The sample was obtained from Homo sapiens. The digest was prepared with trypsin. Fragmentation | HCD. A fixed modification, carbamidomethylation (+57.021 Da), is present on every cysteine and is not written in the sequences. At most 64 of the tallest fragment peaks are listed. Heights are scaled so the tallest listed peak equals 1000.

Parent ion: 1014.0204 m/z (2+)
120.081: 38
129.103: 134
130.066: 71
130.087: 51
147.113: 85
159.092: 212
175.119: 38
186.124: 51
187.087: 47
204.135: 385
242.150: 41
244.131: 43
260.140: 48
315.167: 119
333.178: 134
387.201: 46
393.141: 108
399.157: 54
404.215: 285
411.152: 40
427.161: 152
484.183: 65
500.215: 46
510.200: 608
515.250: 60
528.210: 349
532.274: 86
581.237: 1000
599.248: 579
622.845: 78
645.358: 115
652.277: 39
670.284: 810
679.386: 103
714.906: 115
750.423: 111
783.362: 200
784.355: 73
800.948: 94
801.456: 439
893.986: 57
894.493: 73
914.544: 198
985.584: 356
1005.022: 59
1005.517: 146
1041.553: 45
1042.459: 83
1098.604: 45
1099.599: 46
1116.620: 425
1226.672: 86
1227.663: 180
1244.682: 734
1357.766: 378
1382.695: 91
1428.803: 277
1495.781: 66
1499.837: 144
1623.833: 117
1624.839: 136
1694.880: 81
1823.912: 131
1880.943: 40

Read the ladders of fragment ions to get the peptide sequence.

Neutral mass 2026.026 Da (precursor m/z 1014.0204, 2+).

y ladder, starting at 19.018 for water plus a proton, read from the C-terminus:
y1 147.113: +128.095 = K
y2 204.135: +57.022 = G
y3 333.178: +129.043 = E
y4 404.215: +71.037 = A
y5 532.274: +128.059 = Q
y6 645.358: +113.084 = L/I
y7 801.456: +156.098 = R
y8 914.544: +113.088 = L/I
y9 985.584: +71.040 = A
y10 1116.620: +131.036 = M
y11 1244.682: +128.062 = Q
y12 1357.766: +113.084 = L/I
y13 1428.803: +71.037 = A
y14 1499.837: +71.034 = A
Difference between MH+ and the last y ion: 527.20 = an unassigned stretch

b series (read from the N-terminus; start 1.007, a proton):
b(n) 427.161: +426.154 = an unassigned stretch
b(n) 528.210: +101.049 = T
b(n) 599.248: +71.038 = A
b(n) 670.284: +71.036 = A
b(n) 783.362: +113.078 = L/I
b(n) 1382.695: +599.333 = an unassigned stretch
b(n) 1495.781: +113.086 = L/I
b(n) 1623.833: +128.052 = Q
b(n) 1694.880: +71.047 = A
b(n) 1823.912: +129.032 = E
b(n) 1880.943: +57.031 = G
MH+ - H2O - last b ion: 128.08 = K

Partial sequence: <gap 426.154>TAALQMALRLQAEGK. Any L could be I.

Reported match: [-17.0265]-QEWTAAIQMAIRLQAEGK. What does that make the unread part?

426.154 Da is [-17.0265]-QEW, whose residues add up to 426.154.
The peptide's calculated mass is 2026.031 Da.

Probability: 0.99
Ions assigned: 129.103 = y1-H2O, 130.087 = y1-NH3, 147.113 = y1, 159.092 = Imm-W, 186.124 = y2-H2O, 204.135 = y2, 242.150 = internal IQ, 244.131 = internal TAA, 315.167 = y3-H2O, 333.178 = y3, 404.215 = y4, 427.161 = b3, 500.215 = a4, 510.200 = b4-H2O, 515.250 = y5-NH3, 528.210 = b4, 532.274 = y5, 581.237 = b5-H2O, 599.248 = b5, 622.845 = y11++, 645.358 = y6, 652.277 = b6-H2O, 670.284 = b6, 679.386 = y12++, 714.906 = y13++, 750.423 = y14++, 783.362 = b7, 800.948 = y15++, 801.456 = y7, 893.986 = y16++, 894.493 = y16++ 13C, 914.544 = y8, 985.584 = y9, 1005.022 = prec-H2O++, 1005.517 = prec-NH3++, 1098.604 = y10-H2O, 1099.599 = y10-NH3, 1116.620 = y10, 1226.672 = y11-H2O, 1227.663 = y11-NH3, 1244.682 = y11, 1357.766 = y12, 1382.695 = b12, 1428.803 = y13, 1495.781 = b13, 1499.837 = y14, 1623.833 = b14, 1624.839 = b14 13C, 1694.880 = b15, 1823.912 = b16, 1880.943 = b17